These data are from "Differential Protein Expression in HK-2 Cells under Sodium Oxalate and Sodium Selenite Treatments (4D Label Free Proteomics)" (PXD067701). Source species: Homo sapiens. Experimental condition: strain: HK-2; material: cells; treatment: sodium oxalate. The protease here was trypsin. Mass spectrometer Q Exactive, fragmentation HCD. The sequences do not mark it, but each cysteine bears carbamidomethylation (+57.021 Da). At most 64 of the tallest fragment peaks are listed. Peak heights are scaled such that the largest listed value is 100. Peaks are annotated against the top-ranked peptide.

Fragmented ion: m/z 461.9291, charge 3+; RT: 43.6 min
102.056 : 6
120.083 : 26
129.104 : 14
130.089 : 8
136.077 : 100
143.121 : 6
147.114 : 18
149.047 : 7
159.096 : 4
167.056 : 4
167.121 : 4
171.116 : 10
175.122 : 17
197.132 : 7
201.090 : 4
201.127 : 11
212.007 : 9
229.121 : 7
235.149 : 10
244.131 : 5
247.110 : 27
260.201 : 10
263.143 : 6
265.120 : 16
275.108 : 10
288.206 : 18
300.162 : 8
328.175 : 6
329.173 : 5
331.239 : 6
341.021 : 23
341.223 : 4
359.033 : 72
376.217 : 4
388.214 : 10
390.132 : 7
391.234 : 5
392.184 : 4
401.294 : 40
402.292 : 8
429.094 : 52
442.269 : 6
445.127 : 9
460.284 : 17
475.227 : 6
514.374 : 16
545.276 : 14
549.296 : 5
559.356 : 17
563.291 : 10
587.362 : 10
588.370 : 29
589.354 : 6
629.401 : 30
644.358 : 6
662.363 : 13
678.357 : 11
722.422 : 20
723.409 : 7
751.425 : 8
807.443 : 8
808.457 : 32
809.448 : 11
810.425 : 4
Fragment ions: y(1) +K at 147.114; y(2) +I at 260.201; y(3) +A at 331.239; y(4) +E at 460.284; y(5) +V at 559.356; y(6) +Y at 722.422; b(2) +KD at 244.131; b(5) +FAT at 563.291; b(6) +V at 662.363; y(1)-H2O at 129.104; y(1)-NH3 at 130.089; y(4)-H2O at 442.269; b(5)-H2O at 545.276; b(6)-H2O at 644.358; internal VEA at 300.162; immonium E at 102.056; immonium F at 120.083; immonium Y at 136.077
Best candidate: KDFATVYVEAIK
Match confidence: very strong, 99%
Alternatives: none in contention
Modified residues: none
Formula: C65H102N14O19
Precursor mass error: +15.1 ppm
Explained intensity: 33%
Bonds covered: 8 of 11
Source protein: Apolipoprotein A-I (APOA1, P15497)
Residues: 35-46
Organism: Bos taurus
Neutral mass: 1382.765 Da
Specificity: one end was not made by the enzyme
Order not fixed by the main ion series: K1-D2, F3-T5